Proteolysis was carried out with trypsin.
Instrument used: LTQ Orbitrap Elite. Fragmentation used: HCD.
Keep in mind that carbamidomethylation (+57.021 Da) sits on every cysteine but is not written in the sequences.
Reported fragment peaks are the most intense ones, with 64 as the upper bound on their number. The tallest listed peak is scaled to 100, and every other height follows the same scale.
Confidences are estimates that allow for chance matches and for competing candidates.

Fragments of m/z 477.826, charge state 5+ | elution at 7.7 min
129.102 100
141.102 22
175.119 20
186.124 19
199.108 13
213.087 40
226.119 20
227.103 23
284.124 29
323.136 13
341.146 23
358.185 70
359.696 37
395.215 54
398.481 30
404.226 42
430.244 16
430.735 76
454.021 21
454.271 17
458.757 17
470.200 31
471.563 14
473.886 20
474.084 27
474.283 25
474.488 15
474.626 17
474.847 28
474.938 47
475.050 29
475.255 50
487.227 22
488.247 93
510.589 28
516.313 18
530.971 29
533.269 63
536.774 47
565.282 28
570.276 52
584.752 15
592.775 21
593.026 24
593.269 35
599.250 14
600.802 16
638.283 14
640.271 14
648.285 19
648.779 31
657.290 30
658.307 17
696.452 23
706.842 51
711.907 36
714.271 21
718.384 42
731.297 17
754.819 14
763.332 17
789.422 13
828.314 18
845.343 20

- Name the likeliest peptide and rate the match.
  QRSDEDNKPDAGPDAAGKESAAR - secure, 99%

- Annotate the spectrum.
  175.119: y1; 186.124: int. GK; 213.087: int. PD; 226.119: int. AGP; 284.124: int. PDA; 341.146: int. PDAG; 358.185: y11+++; 359.696: y7++; 395.215: y8++; 404.226: y4; 430.735: y9++; 470.200: b4-NH3; 471.563: y15+++; 487.227: b4; 488.247: y10++; 533.269: y5; 536.774: y11++; 565.282: y12++; 584.752: b10-NH3++; 600.802: y13++; 648.285: b12-H2O++; 648.779: b12-NH3++; 657.290: b12++; 706.842: y15++; 714.271: b6-NH3; 718.384: y7; 731.297: b6; 754.819: b14-NH3++; 763.332: b14++; 789.422: y8; 828.314: b7-NH3; 845.343: b7

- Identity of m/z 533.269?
  The signal at m/z 533.269 corresponds to y5, namely the last 5 residues (ESAAR), charge 1+.

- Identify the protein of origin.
  A-kinase anchor protein 12 (Akap12, Q9WTQ5), residues 1467 to 1489.